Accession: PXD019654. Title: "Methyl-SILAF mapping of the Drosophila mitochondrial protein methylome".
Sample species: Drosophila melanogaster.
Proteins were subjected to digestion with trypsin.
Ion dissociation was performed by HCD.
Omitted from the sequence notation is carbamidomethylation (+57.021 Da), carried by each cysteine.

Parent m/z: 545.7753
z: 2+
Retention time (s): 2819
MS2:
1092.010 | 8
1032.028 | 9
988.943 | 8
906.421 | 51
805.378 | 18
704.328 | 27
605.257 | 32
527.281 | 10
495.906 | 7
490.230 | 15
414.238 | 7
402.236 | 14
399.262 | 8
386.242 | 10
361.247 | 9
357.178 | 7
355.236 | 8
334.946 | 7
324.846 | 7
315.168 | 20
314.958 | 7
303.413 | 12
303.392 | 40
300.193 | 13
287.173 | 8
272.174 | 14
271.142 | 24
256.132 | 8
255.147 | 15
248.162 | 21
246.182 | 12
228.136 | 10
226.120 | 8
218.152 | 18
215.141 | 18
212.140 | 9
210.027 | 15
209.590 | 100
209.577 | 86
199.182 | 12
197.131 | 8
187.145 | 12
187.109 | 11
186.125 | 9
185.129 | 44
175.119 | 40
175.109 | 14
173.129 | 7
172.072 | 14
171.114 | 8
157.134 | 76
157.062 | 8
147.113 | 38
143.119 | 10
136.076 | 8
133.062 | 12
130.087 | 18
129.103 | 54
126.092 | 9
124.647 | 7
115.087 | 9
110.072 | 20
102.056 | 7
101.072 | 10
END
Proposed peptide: ALTTVDNNDK
Chance of being right: 0.99
Elemental formula: C44H75N13O19
Calculated monoisotopic mass: 1089.5302 Da
Precursor mass error: +5.3 ppm
Intensity explained: 32%
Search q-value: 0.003
Protein match: Large ribosomal subunit protein eL8 (RpL7A, P46223)
Position in protein: 208-217
Species: Drosophila melanogaster
Interpreted peaks:
m/z 147.11: y1 +K
m/z 490.23: y4 +NND
m/z 605.26: y5 +D
m/z 704.33: y6 +V
m/z 805.38: y7 +T
m/z 906.42: y8 +T
m/z 185.13: b2 +AL
m/z 129.10: y1-H2O
m/z 130.09: y1-NH3
m/z 157.13: a2